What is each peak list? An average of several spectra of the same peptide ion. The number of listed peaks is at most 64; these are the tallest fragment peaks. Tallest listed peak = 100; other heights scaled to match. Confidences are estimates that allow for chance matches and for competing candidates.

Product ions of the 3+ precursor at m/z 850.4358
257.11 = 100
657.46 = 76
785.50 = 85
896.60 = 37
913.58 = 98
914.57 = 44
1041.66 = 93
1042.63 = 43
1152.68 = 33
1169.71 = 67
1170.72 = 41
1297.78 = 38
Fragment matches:
657.46 y5
785.50 y6
913.58 y7
1041.66 y8
1169.71 y9
1297.78 y10
1152.68 y9-NH3
914.57 y7 13C
1042.63 y8 13C
1170.72 y9 13C
First choice: NQLQQQQQQQQQQQQQQLLR (0.90)
Molecular formula: C103H173N39O37
Calculated monoisotopic mass: 2548.2855 Da
Bond coverage: 6 of 19

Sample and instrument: The biological source of the sample is Zea mays. The spectra were recorded with HCD fragmentation. MS2 resolution: low (0.5 m/z tolerance).